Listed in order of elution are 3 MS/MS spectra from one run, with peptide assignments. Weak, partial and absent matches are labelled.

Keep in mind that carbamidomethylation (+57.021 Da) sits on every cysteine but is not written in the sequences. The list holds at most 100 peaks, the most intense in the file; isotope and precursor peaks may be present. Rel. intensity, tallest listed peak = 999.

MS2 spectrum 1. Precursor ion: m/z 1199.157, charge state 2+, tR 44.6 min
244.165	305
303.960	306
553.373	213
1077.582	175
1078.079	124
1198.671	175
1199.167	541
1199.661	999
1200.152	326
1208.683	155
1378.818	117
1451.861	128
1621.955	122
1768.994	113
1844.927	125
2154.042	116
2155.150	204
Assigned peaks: 244.165 = y(2)+ +PK, 553.373 = y(5)+ +PVI, 1451.861 = y(13)+, 1621.955 = y(15)+ +GI, 1768.994 = y(16)+ +F, 1844.927 = b(17)+, 1077.582 = b(20)++ +PVI, 1078.079 = b(20)++ isotope
Proposed peptide: VSAENQFGISKPLKSEEPVIPK
Estimated confidence: 0.60
Runners-up: -

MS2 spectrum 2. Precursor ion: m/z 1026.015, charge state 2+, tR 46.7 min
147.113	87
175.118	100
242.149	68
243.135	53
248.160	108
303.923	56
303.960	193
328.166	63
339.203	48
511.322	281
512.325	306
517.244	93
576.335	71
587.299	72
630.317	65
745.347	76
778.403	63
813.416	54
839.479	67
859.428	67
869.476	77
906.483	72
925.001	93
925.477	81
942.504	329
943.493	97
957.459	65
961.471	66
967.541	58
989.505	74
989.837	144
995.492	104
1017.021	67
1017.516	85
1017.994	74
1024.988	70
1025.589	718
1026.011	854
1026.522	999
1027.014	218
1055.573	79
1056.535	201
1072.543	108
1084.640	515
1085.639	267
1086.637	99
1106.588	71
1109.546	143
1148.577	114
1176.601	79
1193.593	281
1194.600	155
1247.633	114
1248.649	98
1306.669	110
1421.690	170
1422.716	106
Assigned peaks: 175.118 = y(1)+ +R, 942.504 = y(9)+, 1056.535 = y(10)+ +N, 1193.593 = y(11)+ +H, 1306.669 = y(12)+ +I, 1421.690 = y(13)+ +D, 925.001 = y(16)++ +KWI, 517.244 = b(4)+, 630.317 = b(5)+ +I, 745.347 = b(6)+ +D, 995.492 = b(8)+ +IH, 1109.546 = b(9)+ +N, 925.477 = y(9)-NH3+, 1017.021 = parent-H2O++, 1026.011 = parent++, 1017.516 = parent-H2O++ isotope, 1194.600 = y(11)+ isotope
Proposed peptide: SDKWIDIHNPATNEVVGR
Estimated confidence: 0.90
Runners-up: -
PTMs: none
Molecular formula: C89H139N27O29
Intensity explained: 33%
Protein's organism: Mus musculus

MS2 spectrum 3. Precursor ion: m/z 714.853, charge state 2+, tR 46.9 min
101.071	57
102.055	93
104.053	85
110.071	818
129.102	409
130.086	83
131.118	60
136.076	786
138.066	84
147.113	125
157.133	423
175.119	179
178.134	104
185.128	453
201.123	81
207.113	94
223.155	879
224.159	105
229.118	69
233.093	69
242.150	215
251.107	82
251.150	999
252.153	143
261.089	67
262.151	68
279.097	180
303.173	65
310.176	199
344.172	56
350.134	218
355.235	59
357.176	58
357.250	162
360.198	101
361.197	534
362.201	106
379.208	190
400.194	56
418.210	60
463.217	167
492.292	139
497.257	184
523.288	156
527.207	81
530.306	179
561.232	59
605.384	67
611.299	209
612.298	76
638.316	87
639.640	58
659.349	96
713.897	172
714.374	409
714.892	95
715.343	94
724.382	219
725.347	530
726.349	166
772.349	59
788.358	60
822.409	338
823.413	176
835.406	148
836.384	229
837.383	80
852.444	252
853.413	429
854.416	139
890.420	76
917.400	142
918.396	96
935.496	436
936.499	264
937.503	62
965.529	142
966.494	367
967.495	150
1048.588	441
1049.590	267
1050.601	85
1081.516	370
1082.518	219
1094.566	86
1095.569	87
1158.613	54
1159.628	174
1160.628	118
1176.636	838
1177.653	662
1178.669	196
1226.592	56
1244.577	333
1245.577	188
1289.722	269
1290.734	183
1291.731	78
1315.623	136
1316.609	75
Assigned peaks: 147.113 = y(1)+ +K, 310.176 = y(2)+ +Y, 523.288 = y(4)+ +NV, 638.316 = y(5)+ +D, 725.347 = y(6)+ +S, 853.413 = y(7)+ +Q, 966.494 = y(8)+ +L, 1081.516 = y(9)+ +D, 1244.577 = y(10)+ +Y, 1315.623 = y(11)+ +A, 185.128 = b(2)+ +IA, 463.217 = b(4)+ +YD, 129.102 = y(1)-H2O+, 130.086 = y(1)-NH3+, 835.406 = y(7)-H2O+, 836.384 = y(7)-NH3+, 157.133 = a(2)+, 350.134 = int AYD, 357.176 = int DLQ, 101.071 = immonium Q, 136.076 = immonium Y, 726.349 = y(6)+ isotope, 837.383 = y(7)-NH3+ isotope, 854.416 = y(7)+ isotope, 967.495 = y(8)+ isotope, 1082.518 = y(9)+ isotope, 1245.577 = y(10)+ isotope
Proposed peptide: IAYDLQSDNVYK
Estimated confidence: 0.99
Runners-up: -
PTMs: none
Molecular formula: C64H97N15O22
Intensity explained: 33%
Protein's organism: Mus musculus
Likely co-fragmented peptide: HLQIIYEINQR [z=2] - 175.119 = y(1)+, 251.150 = b(2)+, 379.208 = b(3)+, 492.292 = b(4)+, 530.306 = y(4)+, 659.349 = y(5)+, 822.409 = y(6)+, 935.496 = y(7)+, 1176.636 = y(9)+, 1289.722 = y(10)+

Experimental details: The material is from Mus musculus. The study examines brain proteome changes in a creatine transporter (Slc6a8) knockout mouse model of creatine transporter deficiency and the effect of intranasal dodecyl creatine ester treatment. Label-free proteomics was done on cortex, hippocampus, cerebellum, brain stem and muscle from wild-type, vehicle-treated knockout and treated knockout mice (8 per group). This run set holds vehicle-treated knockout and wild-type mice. Proteins were proteolysed with trypsin. Spectra were acquired by HCD fragmentation; the instrument was Q Exactive HF.